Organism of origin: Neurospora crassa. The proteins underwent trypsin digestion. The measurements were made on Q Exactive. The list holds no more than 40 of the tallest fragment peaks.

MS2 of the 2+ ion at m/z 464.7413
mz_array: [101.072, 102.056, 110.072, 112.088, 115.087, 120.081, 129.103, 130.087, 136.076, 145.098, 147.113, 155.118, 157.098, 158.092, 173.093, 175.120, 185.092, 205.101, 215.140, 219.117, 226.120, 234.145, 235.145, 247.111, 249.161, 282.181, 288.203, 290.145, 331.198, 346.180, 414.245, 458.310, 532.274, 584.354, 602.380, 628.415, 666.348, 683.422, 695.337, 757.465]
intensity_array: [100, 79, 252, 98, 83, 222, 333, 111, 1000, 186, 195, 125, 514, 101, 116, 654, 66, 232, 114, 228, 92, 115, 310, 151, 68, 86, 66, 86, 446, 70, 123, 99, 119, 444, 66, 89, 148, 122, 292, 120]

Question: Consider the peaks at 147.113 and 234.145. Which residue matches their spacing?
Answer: Spacing 87.032 -> serine (S), residue mass 87.032.

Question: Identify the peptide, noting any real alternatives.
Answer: VYFSTPSK [99%]

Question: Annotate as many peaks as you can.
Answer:
| m/z | ion |
|---|---|
| 136.08 | Y immonium |
| 331.20 | y3 |
| 129.10 | y1-H2O |
| 235.15 | a2 |
| 695.34 | b6 |
| 120.08 | F immonium |
| 147.11 | y1 |
| 666.35 | y6 |
| 234.15 | y2 |
| 130.09 | y1-NH3 |

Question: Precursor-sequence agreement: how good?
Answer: Calculated m/z 464.7424 implies an error of -2.3 ppm.

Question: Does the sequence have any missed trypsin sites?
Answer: Zero missed sites.

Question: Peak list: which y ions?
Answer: y1, y2, y3 and y6.